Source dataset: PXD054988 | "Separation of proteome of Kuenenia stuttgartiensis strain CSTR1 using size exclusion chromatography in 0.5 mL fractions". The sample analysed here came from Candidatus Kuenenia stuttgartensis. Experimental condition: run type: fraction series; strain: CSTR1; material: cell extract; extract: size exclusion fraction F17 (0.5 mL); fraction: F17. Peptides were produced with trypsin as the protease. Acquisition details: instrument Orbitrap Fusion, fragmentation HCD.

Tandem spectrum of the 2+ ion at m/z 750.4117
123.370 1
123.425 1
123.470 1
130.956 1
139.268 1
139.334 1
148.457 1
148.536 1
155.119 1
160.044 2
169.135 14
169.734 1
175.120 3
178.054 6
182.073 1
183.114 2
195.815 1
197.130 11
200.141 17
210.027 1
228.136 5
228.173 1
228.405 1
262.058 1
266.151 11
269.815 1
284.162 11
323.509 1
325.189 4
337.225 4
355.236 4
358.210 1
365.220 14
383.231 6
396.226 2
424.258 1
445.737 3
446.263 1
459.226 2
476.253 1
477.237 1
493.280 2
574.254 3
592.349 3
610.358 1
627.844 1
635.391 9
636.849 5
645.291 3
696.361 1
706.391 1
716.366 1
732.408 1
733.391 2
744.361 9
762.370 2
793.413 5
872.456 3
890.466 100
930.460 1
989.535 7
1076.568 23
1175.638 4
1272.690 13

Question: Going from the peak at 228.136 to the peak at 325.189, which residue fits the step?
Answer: The peaks are 97.053 apart, matching proline (P) with residue mass 97.053.

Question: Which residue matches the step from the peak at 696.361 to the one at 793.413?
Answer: Observed difference: 97.052. Matching residue: proline (P). Residue mass: 97.053.

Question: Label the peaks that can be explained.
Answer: 446.263 -> y4, 696.361 -> y6, 793.413 -> y7, 890.466 -> y8, 445.737 -> y8^2+, 989.535 -> y9, 1076.568 -> y10, 1175.638 -> y11, 1272.690 -> y12, 636.849 -> y12^2+, 228.136 -> b2, 325.189 -> b3, 424.258 -> b4, 610.358 -> b6, 228.173 -> y2-H2O, 872.456 -> y8-H2O, 627.844 -> y12-H2O^2+, 493.280 -> b5-H2O, 592.349 -> b6-H2O, 200.141 -> a2, 169.135 -> internal PV-CO, 197.130 -> internal PV, 266.151 -> internal PVS-H2O, 284.162 -> internal PVS, 383.231 -> internal PVSV, 574.254 -> internal PPSYE, 645.291 -> internal PPSYEA

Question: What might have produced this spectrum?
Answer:
1) NLPVSVPPSYEAVK | almost certain

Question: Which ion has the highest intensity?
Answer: Identity of m/z 890.466: y8 - the last 8 residues (PPSYEAVK), charge 1+.

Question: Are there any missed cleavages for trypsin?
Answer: Missed cleavages: none.

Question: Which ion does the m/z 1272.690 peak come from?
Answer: At m/z 1272.690 the ion is y12, which denotes the last 12 residues (PVSVPPSYEAVK), charge 1+.

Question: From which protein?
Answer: Threonine synthase (KsCSTR_15440, Q1Q1K9, Kuenenia stuttgartiensis), residues 420 to 433.